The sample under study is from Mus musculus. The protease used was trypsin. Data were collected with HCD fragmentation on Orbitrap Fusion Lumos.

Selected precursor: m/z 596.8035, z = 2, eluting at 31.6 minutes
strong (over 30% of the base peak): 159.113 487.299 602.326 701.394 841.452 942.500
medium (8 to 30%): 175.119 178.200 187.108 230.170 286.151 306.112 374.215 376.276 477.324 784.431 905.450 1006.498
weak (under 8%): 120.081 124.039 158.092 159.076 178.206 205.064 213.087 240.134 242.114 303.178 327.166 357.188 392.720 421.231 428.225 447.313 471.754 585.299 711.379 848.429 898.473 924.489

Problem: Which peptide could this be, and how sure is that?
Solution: {"SVTGM(+15.99)VDLAQR": "confident, 99%"}

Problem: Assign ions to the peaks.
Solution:
175.12	y1 +R
303.18	y2 +Q
374.22	y3 +A
487.30	y4 +L
602.33	y5 +D
701.39	y6 +V
848.43	y7 +M(+15.99)
905.45	y8 +G
1006.50	y9 +T
187.11	b2 +SV
158.09	y1-17
286.15	y2-17
357.19	y3-17
585.30	y5-17
784.43	y7-64
841.45	y8-64
942.50	y9-64
327.17	b4-18
159.11	a2
159.08	internal TG
205.06	internal GM(+15.99)
306.11	internal TGM(+15.99)

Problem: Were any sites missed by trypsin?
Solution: None were missed.